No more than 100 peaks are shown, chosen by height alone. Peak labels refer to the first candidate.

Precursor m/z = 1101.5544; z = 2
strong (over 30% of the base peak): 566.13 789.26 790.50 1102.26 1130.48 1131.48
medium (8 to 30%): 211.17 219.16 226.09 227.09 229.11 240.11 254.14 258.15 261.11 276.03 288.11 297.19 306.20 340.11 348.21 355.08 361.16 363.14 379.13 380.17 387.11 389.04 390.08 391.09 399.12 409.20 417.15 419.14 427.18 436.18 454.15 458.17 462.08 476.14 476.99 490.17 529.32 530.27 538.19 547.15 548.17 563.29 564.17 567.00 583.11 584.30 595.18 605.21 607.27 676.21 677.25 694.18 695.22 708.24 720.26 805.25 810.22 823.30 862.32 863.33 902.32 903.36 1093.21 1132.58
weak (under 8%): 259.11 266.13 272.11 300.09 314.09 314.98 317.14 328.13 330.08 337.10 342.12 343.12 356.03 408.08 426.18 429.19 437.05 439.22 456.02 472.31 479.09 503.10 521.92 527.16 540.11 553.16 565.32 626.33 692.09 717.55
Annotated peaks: 276.03 (y(2) +TR) | 363.14 (y(3) +S) | 476.14 (y(4) +L) | 563.29 (y(5) +S) | 692.09 (y(6) +E) | 789.26 (y(7) +P) | 902.32 (y(8) +L) | 1130.48 (y(10) +PM) | 219.16 (b(2) +FA) | 306.20 (b(3) +S) | 566.13 (b(5) +ME) | 694.18 (b(6) +Q) | 862.32 (b(8) +PA) | 458.17 (y(4)-H2O) | 288.11 (b(3)-H2O) | 419.14 (b(4)-H2O) | 548.17 (b(5)-H2O) | 676.21 (b(6)-H2O) | 538.19 (a(5)) | 567.00 (b(5) 13C)
ID: FASMEQPAPIPMLPESLSTR
Confidence: 99%
Other candidates: none found
Elemental formula: C97H156N24O30S2; Calculated mass: 2201.0861 Da; Protein's organism: Bacillus subtilis; Order not shown by the fragments: F1-A2, M4-E5, P7-A8, P9-I10, P11-M12, T19-R20

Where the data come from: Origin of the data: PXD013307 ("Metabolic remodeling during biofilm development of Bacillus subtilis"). The origin of the sample is Bacillus subtilis subsp. subtilis NCIB 3610 = ATCC 6051 = DSM 10. The digest was prepared with trypsin. How were the ions fragmented? By HCD. The fragment scans are low resolution (about ±0.5 m/z).